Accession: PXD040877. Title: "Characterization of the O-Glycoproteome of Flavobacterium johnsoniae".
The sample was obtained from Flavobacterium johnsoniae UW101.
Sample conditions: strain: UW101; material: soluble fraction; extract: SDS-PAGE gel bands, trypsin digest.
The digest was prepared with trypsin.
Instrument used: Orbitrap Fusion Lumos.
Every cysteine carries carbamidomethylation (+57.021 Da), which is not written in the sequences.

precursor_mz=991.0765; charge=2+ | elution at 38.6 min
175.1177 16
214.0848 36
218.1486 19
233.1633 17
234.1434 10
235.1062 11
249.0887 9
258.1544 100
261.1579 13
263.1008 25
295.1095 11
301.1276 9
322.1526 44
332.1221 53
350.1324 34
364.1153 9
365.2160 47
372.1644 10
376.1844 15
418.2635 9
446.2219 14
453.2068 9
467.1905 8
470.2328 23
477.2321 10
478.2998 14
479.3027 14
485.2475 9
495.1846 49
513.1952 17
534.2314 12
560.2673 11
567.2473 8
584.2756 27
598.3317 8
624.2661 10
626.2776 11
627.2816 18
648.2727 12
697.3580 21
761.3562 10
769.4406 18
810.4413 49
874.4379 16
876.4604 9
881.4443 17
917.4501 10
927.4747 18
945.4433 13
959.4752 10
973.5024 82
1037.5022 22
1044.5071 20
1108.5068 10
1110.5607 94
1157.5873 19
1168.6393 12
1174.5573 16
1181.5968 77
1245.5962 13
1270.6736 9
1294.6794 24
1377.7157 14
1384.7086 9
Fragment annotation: -
Possible identities: not identified